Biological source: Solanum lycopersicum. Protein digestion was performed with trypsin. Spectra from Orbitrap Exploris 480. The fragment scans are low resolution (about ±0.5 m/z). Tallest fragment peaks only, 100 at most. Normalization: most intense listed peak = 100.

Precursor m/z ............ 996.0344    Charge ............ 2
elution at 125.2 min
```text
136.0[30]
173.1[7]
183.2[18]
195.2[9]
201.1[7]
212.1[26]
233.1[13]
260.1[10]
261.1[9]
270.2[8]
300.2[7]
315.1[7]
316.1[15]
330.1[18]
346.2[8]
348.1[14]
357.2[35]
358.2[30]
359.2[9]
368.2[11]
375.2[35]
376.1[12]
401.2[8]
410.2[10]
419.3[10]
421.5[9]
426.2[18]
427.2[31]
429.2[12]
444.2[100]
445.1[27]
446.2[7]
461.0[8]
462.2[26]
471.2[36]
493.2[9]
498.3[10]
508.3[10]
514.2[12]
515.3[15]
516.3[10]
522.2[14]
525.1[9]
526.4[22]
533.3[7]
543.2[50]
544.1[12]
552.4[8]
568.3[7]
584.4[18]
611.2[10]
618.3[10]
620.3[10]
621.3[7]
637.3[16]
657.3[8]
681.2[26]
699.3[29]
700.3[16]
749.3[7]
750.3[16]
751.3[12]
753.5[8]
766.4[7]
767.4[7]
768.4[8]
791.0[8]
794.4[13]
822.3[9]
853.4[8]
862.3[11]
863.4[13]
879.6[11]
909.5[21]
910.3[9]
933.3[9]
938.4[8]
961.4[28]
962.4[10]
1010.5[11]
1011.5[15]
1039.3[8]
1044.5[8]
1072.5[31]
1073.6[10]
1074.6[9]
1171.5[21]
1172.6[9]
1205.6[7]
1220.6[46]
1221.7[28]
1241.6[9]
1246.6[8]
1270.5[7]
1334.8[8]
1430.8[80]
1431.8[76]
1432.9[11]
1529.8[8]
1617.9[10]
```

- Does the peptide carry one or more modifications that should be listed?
  Modifications to report: none.

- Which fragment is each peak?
  y2 +LK (260.1) | y4 +YV (522.2) | y5 +D (637.3) | y6 +I (750.3) | y7 +E (879.6) | y8 +M (1010.5) | y10 +PI (1220.6) | y12 +PI (1430.8) | y13 +V (1529.8) | b2 +NP (212.1) | b3 +Y (375.2) | b4 +S (462.2) | b11 (1241.6) | y5-17 (620.3) | b3-18 (357.2) | b4-18 (444.2) | b5-18 (543.2) | b7-18 (753.5) | a5 (533.3) | immonium Y (136.0) | b3 isotope (376.1) | y10 isotope (1221.7) | y12 isotope (1431.8)

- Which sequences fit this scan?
  NPYSVPIPIMEIDYVLK
Est. probability: 99%
Other candidates: none in contention

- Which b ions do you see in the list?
  b2, b3, b4 and b11.